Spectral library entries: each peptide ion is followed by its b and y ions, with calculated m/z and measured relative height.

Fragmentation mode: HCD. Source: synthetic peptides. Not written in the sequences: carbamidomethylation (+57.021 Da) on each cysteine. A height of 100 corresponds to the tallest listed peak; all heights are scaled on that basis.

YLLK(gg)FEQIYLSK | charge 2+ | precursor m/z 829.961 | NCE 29
147.113 11 <y1>
234.145 39 <y2>
277.155 68 <b2>
347.229 24 <y3>
390.239 7 <b3>
510.292 35 <y4>
518.777 1 <b7^2>
623.376 12 <y5>
632.377 18 <b4>
635.346 34 <y9^2>
691.888 63 <y10^2>
748.430 10 <y11^2>
751.435 16 <y6>
779.445 9 <b5>
880.477 35 <y7>
908.488 4 <b6>
1027.546 100 <y8>
1036.546 16 <b7>
1149.630 14 <b8>
1269.684 39 <y9>
1312.694 6 <b9>
1382.768 23 <y10>
1425.778 4 <b10>
1512.810 1 <b11>

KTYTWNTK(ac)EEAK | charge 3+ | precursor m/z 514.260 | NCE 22
147.113 21 <y1>
218.150 32 <y2>
323.674 11 <y5^2>
340.674 56 <b5^2>
347.193 7 <y3>
374.198 53 <y6^2>
393.213 8 <b3>
397.695 28 <b6^2>
431.219 40 <y7^2>
448.219 33 <b7^2>
476.235 89 <y4>
494.261 54 <b4>
524.259 26 <y8^2>
646.341 100 <y5>
680.340 50 <b5>
697.833 12 <b11^2>
747.388 92 <y6>
794.383 41 <b6>
861.431 65 <y7>
895.431 12 <b7>

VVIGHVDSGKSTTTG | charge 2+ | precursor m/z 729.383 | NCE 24
177.087 4 <y2>
199.144 30 <b2>
278.135 8 <y3>
312.228 7 <b3>
369.250 5 <b4>
466.214 4 <y5>
506.309 28 <b5>
545.262 34 <y11^2>
573.773 47 <y12^2>
590.820 12 <b12^2>
605.377 26 <b6>
630.315 100 <y13^2>
641.344 29 <b13^2>
651.331 7 <y7>
679.849 13 <y14^2>
691.867 30 <b14^2>
738.363 16 <y8>
807.436 5 <b8>
853.390 36 <y9>
864.457 4 <b9>
952.458 28 <y10>
992.552 12 <b10>
1089.517 13 <y11>
1146.539 21 <y12>
1180.632 6 <b12>
1259.623 11 <y13>